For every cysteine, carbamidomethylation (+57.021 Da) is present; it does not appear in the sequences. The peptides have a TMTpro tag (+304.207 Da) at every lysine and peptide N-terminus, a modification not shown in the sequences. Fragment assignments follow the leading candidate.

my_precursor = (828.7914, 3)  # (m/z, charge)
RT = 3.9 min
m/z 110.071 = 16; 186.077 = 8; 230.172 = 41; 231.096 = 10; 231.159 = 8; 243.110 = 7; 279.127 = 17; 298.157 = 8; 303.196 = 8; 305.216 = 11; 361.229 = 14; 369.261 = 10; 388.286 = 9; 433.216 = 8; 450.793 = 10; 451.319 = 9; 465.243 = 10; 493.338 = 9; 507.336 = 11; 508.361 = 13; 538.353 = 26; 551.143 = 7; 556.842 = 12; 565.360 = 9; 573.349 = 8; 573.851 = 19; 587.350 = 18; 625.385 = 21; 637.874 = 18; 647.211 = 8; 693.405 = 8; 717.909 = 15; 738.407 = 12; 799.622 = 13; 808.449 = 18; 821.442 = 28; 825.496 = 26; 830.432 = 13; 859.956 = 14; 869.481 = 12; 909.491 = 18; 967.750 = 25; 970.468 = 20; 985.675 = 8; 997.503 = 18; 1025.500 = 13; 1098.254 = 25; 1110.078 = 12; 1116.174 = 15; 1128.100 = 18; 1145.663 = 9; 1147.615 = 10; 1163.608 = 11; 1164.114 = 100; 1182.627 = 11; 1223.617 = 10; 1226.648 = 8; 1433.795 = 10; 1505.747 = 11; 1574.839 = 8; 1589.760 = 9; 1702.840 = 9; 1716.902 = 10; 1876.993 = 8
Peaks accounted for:
451.319 → y1
538.353 → y2
625.385 → y3
825.496 → y5
1182.627 → y8
369.261 → b1^2
450.793 → b2^2
507.336 → b3^2
587.350 → b4^2
830.432 → b8^2
985.675 → a3
305.216 → cleaved tag
Call: KYICENQDSISSK
Chance of being right: 99%
Not ruled out: n/a
Calculated monoisotopic mass: 2483.3512 Da
Bond coverage: 9 of 12
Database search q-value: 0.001
Protein: Albumin (ALB, P02768)
Precursor neutral mass: 2483.352 Da
Peptide ends: one end was not made by the enzyme
Stretches of unproven order: N6-D8, S9-I10

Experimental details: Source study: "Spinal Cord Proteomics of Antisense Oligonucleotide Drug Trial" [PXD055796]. Material from Homo sapiens was analysed. Experimental condition: run type: fraction series; material: spinal cord tissue; extract: high-pH reversed-phase peptide fraction; fraction: 06. Proteolysis was carried out with trypsin. Fragmentation by HCD; spectra measured on Orbitrap Astral.